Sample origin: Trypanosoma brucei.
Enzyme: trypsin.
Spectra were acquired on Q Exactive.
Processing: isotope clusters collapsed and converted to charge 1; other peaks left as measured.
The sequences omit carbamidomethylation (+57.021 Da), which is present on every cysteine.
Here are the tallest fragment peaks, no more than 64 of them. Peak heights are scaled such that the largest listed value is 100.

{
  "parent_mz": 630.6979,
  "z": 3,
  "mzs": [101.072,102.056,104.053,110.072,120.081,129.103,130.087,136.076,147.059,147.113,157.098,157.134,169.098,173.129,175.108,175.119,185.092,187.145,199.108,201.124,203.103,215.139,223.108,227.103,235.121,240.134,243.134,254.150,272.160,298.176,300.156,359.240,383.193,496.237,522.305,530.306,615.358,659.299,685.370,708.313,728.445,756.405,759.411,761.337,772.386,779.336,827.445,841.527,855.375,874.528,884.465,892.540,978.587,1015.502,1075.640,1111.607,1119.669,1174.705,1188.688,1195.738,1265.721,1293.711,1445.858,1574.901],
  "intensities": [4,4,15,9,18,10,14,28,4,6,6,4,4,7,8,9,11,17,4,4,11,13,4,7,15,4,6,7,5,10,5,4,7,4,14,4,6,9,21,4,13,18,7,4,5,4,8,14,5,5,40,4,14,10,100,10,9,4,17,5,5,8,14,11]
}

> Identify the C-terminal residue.
Residue: arginine (R).

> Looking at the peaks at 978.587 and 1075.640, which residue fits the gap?
Here the gap is 97.053, a match for proline (P) with its residue mass of 97.053.

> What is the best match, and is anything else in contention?
TTLEGLTVPHIINIVNR
Confidence in the match: 99%
Close rivals: nothing close

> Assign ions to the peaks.
imm. E 102.06, imm. H 110.07, a2 175.11, y1 175.12, b2-H2O 185.09, b2 203.10, internal GLT-H2O 254.15, internal GLT 272.16, b3-H2O 298.18, internal LEG 300.16, y5 615.36, y6 728.45, y7 841.53, y8 978.59, y9 1075.64, y10 1174.71, y13 1445.86, y14 1574.90

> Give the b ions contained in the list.
b2.

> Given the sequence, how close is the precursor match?
Error -0.8 ppm vs. calculated m/z 630.6984.

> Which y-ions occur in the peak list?
y1, y5, y6, y7, y8, y9, y10, y13 and y14.